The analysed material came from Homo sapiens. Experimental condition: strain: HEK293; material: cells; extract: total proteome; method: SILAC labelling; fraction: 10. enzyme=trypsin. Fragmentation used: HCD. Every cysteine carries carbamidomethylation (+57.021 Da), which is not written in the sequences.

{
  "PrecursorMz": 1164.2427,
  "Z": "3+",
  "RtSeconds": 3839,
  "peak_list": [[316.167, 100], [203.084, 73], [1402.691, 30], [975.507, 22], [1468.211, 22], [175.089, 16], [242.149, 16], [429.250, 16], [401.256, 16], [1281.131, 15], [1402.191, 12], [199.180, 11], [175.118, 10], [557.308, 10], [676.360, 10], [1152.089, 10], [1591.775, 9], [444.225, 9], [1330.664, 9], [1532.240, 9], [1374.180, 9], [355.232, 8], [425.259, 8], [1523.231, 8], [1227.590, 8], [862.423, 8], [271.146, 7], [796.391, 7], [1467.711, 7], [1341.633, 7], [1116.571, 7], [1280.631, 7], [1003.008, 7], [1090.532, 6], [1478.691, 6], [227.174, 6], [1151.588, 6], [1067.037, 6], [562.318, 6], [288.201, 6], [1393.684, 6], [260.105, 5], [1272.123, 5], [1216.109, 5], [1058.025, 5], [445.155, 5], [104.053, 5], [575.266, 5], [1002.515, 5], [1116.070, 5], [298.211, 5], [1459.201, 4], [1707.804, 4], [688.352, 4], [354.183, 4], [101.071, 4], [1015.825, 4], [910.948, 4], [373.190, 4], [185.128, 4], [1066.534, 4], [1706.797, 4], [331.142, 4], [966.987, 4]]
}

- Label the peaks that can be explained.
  [(316.167, "b(3)+"), (203.084, "b(2)+"), (1402.691, "y(25)++ iso1"), (975.507, "y(8)+"), (1468.211, "y(26)++ iso1"), (175.089, "a(2)+"), (242.149, "int. IQ"), (429.250, "b(4)+"), (401.256, "a(4)+"), (1281.131, "y(22)++ iso1"), (1402.191, "y(25)++"), (199.180, "int. LI-CO"), (175.118, "y(1)+"), (557.308, "b(5)+"), (676.360, "y(5)+"), (1152.089, "y(20)++ iso1"), (1591.775, "y(13)+"), (355.232, "int. LIQ"), (425.259, "y(3)+"), (1523.231, "y(27)-NH3++"), (1227.590, "y(10)+"), (862.423, "y(7)+"), (796.391, "y(13)++"), (1467.711, "y(26)++"), (1341.633, "y(11)+"), (1116.571, "y(19)++ iso1"), (1280.631, "y(22)++"), (1003.008, "y(17)++ iso1"), (1090.532, "y(9)+"), (1478.691, "y(12)+"), (227.174, "int. LI"), (1151.588, "y(20)++"), (1067.037, "b(20)-NH3++"), (562.318, "y(4)+"), (288.201, "y(2)+"), (1393.684, "y(25)-NH3++"), (260.105, "int. QM"), (1272.123, "y(22)-NH3++"), (1216.109, "y(21)++"), (1058.025, "y(18)-NH3++"), (104.053, "immonium M"), (1002.515, "y(17)++"), (1116.070, "y(19)++"), (298.211, "int. ALI"), (1459.201, "y(26)-NH3++"), (1707.804, "y(14)+ iso1"), (688.352, "b(6)+"), (101.071, "immonium Q"), (373.190, "int. IQM"), (185.128, "int. AL"), (1066.534, "y(18)++"), (1706.797, "y(14)+"), (966.987, "y(16)++")]

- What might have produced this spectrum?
  MALIQMGSVEEAVQALIDLHNHDLGENHHLR
Confidence: confident
Close rivals: n/a

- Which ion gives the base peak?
  The ion observed at m/z 316.167 is b(3)+. It represents the first 3 residues (MAL), charge 1+.

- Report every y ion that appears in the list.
  y1, y2, y3, y4, y5, y7, y8, y9, y10, y11, y12, y13, y14, y16, y17, y18, y19, y20, y21, y22, y25 and y26.

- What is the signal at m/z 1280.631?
  m/z 1280.631 is identified as y(22)++, representing the last 22 residues (EEAVQALIDLHNHDLGENHHLR), charge 2+.

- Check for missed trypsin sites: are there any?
  Missed cleavages: none.